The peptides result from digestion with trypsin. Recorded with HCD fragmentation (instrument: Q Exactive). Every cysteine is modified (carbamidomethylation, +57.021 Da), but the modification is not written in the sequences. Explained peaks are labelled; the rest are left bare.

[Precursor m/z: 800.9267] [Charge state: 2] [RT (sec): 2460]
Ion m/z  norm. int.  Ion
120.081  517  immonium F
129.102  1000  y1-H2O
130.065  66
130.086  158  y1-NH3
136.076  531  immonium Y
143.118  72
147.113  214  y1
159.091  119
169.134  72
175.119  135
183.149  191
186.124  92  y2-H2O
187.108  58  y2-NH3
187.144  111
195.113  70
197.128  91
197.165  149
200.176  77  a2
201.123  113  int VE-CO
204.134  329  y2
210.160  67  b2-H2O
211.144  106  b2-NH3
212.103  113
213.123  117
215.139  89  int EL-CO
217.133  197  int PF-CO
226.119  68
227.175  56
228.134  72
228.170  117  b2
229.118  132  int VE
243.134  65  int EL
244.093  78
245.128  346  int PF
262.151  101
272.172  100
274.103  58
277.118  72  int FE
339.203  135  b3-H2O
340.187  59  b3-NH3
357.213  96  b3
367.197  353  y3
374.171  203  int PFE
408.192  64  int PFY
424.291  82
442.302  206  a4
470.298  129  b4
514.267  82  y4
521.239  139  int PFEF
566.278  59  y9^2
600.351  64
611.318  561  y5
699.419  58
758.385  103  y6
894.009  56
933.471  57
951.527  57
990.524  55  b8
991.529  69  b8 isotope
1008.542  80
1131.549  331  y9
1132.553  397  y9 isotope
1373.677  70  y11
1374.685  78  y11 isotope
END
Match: KVELPFEFPFYGK (prob. 0.99)
Theoretical neutral mass: 1599.8337 Da
Precursor mass error: +3.2 ppm
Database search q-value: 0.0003
Precursor neutral mass: 1599.839 Da